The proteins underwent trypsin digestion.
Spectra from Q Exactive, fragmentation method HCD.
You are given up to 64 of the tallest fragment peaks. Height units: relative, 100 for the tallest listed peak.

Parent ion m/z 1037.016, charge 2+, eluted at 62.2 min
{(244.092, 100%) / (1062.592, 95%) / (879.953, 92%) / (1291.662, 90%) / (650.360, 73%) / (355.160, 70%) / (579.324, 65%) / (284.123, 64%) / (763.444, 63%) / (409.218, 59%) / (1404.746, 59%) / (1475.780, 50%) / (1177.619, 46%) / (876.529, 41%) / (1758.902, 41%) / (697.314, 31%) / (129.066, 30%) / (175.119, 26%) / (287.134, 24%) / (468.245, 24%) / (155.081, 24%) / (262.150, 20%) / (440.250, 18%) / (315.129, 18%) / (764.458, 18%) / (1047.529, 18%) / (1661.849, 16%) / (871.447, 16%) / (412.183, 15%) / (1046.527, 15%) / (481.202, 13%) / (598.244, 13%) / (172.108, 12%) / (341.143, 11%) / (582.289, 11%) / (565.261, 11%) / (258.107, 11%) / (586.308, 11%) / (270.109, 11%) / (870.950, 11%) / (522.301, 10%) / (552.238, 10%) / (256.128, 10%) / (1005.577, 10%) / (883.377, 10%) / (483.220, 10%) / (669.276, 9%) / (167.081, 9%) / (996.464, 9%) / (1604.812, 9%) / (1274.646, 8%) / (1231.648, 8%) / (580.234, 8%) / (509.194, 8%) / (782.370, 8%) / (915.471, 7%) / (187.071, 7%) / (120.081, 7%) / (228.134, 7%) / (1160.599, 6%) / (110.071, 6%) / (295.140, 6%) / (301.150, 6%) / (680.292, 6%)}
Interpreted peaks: y1 +R (175.12), y2 +S (262.15), y3 +F (409.22), y4 +I (522.30), y5 +G (579.32), y6 +A (650.36), y7 +L (763.44), y8 +I (876.53), y9 +E (1005.58), y10 +G (1062.59), y11 +D (1177.62), y12 +N (1291.66), y13 +L (1404.75), y14 +A (1475.78), y15 +E (1604.81), y16 +G (1661.85), y17 +P (1758.90), y17(2+) (879.95), y18(2+) +A (915.47), b2 +GA (129.07), b3 +D (244.09), b4 +A (315.13), b5 +P (412.18), b7 +GE (598.24), b8 +A (669.28), b9 +L (782.37), y11-NH3 (1160.60), y12-NH3 (1274.65), y17-H2O(2+) (870.95), y17-NH3(2+) (871.45), b7-H2O (580.23), a4 (287.13), int(PG) (155.08), int(AD) (187.07), int(LN) (228.13), int(ADA) (258.11), int(DAP) (284.12), int(DAPG) (341.14), int(ADAP) (355.16), int(PGEAL) (468.25), int(PGEALN) (582.29), immonium F (120.08)
Possible identities:
1. GADAPGEALNDGEILAGIFSR (confidence 99%)
Modified residues: none; Elemental formula: C89H141N25O32; Explained intensity: 84%; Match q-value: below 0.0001